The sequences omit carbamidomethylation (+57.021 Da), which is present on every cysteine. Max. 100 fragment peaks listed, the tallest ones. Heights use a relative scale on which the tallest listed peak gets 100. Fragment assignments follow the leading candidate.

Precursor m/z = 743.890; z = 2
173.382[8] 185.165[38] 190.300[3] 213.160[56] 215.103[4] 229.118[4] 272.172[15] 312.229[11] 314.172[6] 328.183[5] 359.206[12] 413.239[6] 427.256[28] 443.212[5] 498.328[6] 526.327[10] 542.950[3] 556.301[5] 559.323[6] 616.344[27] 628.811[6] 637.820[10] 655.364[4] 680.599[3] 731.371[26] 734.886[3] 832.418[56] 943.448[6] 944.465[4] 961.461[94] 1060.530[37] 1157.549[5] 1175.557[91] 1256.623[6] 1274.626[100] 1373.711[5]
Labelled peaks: 272.172 -> y2 | 359.206 -> y3 | 559.323 -> y5 | 616.344 -> y6 | 731.371 -> y7 | 832.418 -> y8 | 961.461 -> y9 | 1060.530 -> y10 | 1175.557 -> y11 | 1274.626 -> y12 | 637.820 -> y12^2+ | 213.160 -> b2 | 312.229 -> b3 | 427.256 -> b4 | 526.327 -> b5 | 655.364 -> b6 | 943.448 -> y9-H2O | 1157.549 -> y11-H2O | 1256.623 -> y12-H2O | 628.811 -> y12-H2O^2+ | 185.165 -> a2 | 498.328 -> a5 | 734.886 -> prec-H2O^2+ | 215.103 -> int(VD) | 229.118 -> int(VE) | 314.172 -> int(VVD) | 413.239 -> int(VVDV) | 443.212 -> int(VDVE)
Match: IVVDVETDGSLSPR
Assignment confidence: very strong, 99%
Modifications: none
Chemical formula: C63H107N17O24
Calculated mass: 1485.7675 Da
Share of listed intensity explained: 95%
Protein: DNA-directed RNA polymerase subunit alpha (rpoA, A0A0D8FWV2)
Protein positions: 192-205
Organism: Ferrimicrobium acidiphilum
Precursor neutral mass: 1485.765 Da
Cleavage: one end was not made by the enzyme
Stretches of unproven order: I1-V2, S10-L11, P13-R14

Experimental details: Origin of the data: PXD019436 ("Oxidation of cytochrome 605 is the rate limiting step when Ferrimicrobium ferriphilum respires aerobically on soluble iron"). Organism: Ferrimicrobium acidiphilum DSM 19497. The sample: strain: DSM 19497; material: cells. The peptides result from digestion with trypsin. The fragmentation method was HCD, and the measurements were made on Orbitrap Fusion.